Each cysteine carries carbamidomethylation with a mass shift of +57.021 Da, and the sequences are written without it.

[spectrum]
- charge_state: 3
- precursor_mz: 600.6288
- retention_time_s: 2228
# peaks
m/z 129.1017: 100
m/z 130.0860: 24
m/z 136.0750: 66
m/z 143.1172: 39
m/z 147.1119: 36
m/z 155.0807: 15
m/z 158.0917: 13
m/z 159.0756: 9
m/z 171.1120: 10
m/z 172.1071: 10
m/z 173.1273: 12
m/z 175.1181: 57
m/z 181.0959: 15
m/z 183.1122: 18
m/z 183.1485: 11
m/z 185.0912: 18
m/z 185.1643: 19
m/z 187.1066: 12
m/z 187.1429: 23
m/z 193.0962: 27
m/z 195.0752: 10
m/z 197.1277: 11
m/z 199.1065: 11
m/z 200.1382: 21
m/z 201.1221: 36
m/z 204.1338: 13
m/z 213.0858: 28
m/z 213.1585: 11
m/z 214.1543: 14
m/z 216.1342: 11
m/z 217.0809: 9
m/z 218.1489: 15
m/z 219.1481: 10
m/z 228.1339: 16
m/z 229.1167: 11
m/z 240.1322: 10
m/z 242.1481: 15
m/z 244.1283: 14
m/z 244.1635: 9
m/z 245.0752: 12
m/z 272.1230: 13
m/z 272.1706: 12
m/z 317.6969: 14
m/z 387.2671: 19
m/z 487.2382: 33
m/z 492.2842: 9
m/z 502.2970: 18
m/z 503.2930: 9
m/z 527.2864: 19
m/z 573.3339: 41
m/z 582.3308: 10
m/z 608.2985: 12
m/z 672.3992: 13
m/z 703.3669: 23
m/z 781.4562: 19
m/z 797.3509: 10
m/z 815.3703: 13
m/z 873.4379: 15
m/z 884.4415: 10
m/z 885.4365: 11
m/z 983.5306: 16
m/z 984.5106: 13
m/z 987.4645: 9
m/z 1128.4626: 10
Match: MAVHQTESDEVADVLR
Confidence: probable
Modifications: none; Error: +7.0 ppm; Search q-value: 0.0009; Observed mass: 1798.865 Da; Order not fixed by the main ion series: M1-E7, S8-E10, V14-L15
Fragment matches:
158.0917: y1-17
175.1181: y1
387.2671: y3
502.2970: y4
573.3339: y5
608.2985: y11-18^2
672.3992: y6
797.3509: b7
1128.4626: b10

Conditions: This one is from Phaeodactylum tricornutum. Experimental condition: material: cells. Protease: trypsin. Instrument | Q Exactive Plus.